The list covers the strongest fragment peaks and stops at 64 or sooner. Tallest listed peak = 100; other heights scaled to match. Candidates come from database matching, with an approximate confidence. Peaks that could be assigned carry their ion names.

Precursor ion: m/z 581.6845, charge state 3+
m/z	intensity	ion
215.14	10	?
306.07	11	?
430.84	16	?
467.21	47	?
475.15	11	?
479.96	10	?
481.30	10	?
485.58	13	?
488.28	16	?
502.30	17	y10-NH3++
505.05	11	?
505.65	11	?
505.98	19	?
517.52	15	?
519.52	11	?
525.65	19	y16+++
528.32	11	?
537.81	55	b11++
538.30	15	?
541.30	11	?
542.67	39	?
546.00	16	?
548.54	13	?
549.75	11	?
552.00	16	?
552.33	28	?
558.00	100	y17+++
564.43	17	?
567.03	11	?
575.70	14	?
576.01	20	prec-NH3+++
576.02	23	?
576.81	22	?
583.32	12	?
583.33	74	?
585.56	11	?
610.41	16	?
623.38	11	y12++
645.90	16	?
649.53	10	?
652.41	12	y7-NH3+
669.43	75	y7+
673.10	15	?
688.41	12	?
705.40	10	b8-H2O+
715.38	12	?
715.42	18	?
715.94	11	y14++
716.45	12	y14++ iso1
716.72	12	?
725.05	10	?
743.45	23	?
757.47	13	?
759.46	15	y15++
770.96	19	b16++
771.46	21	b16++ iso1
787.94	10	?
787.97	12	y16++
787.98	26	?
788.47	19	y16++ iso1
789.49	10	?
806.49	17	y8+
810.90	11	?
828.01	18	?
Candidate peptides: {"APGSGKPKLTHPGKAILA": "90%"}
Modifications: none; Formula: C79H135N23O21; Theoretical neutral mass: 1742.0203 Da; Intensity explained: 36%; Bonds covered: 8 of 17; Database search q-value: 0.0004; Protein match: Tricarboxylate transport protein, mitochondrial (Slc25a1, Q8JZU2); Position in protein: 14-31; Taxon: Mus musculus; Precursor neutral mass: 1742.032 Da; Residues whose order the peaks leave open: G5-K6, P7-T10, P12-I16, L17-A18

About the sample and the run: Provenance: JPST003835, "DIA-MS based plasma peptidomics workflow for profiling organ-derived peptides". The origin of the sample is Mus musculus. Recorded for this sample: material: liver; extract: endogenous peptide extract. Measurement was carried out with no protease digestion. Analysis was carried out on timsTOF HT.